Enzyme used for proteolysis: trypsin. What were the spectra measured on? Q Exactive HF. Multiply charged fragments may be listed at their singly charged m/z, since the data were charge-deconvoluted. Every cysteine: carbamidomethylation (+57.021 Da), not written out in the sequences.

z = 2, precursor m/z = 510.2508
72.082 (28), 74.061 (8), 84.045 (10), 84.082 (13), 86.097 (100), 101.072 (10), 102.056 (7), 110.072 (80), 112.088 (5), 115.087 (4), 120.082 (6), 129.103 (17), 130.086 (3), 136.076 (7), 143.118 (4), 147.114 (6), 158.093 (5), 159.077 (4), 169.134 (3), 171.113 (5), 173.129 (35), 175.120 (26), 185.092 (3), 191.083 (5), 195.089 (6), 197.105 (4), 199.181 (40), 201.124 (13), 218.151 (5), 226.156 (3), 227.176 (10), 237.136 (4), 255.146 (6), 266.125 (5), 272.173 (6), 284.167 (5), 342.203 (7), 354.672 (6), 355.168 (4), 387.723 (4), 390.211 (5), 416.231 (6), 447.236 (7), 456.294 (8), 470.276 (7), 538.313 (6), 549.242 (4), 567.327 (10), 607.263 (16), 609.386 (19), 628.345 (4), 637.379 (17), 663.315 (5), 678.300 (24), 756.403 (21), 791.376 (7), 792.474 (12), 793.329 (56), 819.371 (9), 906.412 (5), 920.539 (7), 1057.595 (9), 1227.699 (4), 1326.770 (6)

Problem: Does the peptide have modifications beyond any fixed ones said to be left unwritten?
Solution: None to report.

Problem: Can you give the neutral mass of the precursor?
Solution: Computed: 1018.487 Da. Method: (m/z − 1.00728) × 2.

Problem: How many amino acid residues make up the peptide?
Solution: Residue count: 10.

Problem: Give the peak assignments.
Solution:
y1: 175.12
y4: 390.21
y6: 607.26
y7: 678.30
y8: 793.33
y9: 906.41
b2: 227.18
b3: 342.20
y1-NH3: 158.09
a2: 199.18
immonium T: 74.06
immonium L/I: 86.10
immonium R-NH3: 112.09

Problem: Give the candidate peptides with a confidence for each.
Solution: LLDAGCGTGR
Estimated probability: 99%

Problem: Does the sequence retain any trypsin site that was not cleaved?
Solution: None.

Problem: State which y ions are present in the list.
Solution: y1, y4, y6, y7, y8 and y9.

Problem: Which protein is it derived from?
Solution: Magnesium-protoporphyrin O-methyltransferase (bchM1, A0ABY3YXQ4), residues 54 to 63.

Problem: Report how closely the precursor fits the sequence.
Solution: Calc. m/z 510.2506, error +0.5 ppm.